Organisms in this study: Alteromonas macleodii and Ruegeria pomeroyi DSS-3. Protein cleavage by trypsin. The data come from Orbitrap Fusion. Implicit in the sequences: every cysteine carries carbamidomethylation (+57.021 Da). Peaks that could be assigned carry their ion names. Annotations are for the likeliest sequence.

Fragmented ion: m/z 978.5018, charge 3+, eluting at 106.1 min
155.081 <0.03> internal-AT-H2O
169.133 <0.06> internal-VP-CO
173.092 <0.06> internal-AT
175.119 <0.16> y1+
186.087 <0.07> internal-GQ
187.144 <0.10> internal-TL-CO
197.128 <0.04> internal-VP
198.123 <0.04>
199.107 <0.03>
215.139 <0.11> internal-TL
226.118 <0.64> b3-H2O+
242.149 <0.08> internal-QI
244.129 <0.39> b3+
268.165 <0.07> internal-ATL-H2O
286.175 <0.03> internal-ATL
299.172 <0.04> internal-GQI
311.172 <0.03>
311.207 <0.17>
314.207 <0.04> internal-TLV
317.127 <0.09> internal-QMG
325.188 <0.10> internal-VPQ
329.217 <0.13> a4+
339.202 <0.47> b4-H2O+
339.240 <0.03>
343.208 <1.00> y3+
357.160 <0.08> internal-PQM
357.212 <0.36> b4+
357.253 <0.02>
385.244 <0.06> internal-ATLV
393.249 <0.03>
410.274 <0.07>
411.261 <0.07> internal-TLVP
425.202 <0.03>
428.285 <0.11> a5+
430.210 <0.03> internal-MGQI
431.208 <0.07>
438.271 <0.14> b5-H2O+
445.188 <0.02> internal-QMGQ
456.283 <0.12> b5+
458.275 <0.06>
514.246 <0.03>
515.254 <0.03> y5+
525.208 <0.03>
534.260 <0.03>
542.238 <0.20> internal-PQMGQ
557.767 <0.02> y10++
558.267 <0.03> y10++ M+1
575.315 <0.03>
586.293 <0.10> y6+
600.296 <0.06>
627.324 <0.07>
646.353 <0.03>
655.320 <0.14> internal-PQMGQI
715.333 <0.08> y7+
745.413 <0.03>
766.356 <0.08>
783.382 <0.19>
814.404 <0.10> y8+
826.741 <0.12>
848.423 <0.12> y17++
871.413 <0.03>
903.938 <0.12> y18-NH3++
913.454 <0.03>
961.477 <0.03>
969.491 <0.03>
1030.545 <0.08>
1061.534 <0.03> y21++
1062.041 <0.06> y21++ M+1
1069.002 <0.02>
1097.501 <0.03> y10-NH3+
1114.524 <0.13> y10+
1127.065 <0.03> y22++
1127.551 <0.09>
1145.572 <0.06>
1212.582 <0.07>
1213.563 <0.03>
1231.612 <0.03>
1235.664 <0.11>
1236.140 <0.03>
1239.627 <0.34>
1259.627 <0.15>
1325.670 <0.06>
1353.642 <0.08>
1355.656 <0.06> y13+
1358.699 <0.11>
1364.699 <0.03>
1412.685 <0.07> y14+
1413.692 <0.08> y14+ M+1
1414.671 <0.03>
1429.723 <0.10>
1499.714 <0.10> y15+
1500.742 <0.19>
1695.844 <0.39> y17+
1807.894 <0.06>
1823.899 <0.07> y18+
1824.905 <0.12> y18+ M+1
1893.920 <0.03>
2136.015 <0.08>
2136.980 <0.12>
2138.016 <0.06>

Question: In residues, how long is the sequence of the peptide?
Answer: 29 residues long.

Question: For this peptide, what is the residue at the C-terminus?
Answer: Arginine, written R.

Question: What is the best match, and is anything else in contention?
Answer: AATLVPQMGQIQPVSGGAIHYVEAGDPAR [firm, 99%]